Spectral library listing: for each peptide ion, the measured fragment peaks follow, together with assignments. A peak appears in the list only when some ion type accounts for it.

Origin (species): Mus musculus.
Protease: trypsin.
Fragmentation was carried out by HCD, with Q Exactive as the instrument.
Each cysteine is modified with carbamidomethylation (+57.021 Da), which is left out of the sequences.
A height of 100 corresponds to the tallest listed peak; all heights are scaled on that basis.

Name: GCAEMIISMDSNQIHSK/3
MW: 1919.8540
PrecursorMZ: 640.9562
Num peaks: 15
110.072 12 immonium H
129.102 28 y(1)-H2O+
147.113 14 y(1)+
190.064 19 a(2)+
218.059 55 b(2)+
234.145 22 y(2)+
289.096 14 b(3)+
371.203 45 y(3)+
484.287 15 y(4)+
630.306 14 y(11)++
813.424 23 y(7)+
928.450 34 y(8)+
1059.493 24 y(9)+
1146.520 100 y(10)+
1259.602 34 y(11)+
Confidence: 0.99

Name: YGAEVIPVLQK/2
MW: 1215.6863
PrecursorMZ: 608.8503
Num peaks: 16
129.103 10 y(1)-H2O+
136.076 82 immonium Y
147.112 12 y(1)+
221.093 52 b(2)+
258.145 9 y(2)-NH3+
275.171 13 y(2)+
292.129 29 b(3)+
388.254 24 y(3)+
393.176 8 a(4)+
421.174 13 b(4)+
584.376 100 y(5)+
697.462 42 y(6)+
796.531 29 y(7)+
925.575 16 y(8)+
996.621 15 y(9)+
1053.634 16 y(10)+
Confidence: 0.99

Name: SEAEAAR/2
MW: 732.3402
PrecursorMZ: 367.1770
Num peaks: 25
112.087 1 immonium R-NH3
115.087 1 internal AA-CO
143.082 1 internal AA
158.092 5 y(1)-NH3+
173.092 4 internal EA-CO
175.119 16 y(1)+
183.077 3 internal EA-H2O
189.087 65 a(2)+
199.071 2 b(2)-H2O+
201.087 7 internal EA
217.082 39 b(2)+
229.130 5 y(2)-NH3+
246.156 5 y(2)+
270.108 2 b(3)-H2O+
272.124 5 internal AEA
288.119 3 b(3)+
300.167 5 y(3)-NH3+
317.193 26 y(3)+
428.226 4 y(4)-H2O+
446.236 21 y(4)+
499.263 2 y(5)-H2O+
500.246 3 y(5)-NH3+
517.273 100 y(5)+
628.307 6 y(6)-H2O+
646.316 4 y(6)+
Confidence: 0.99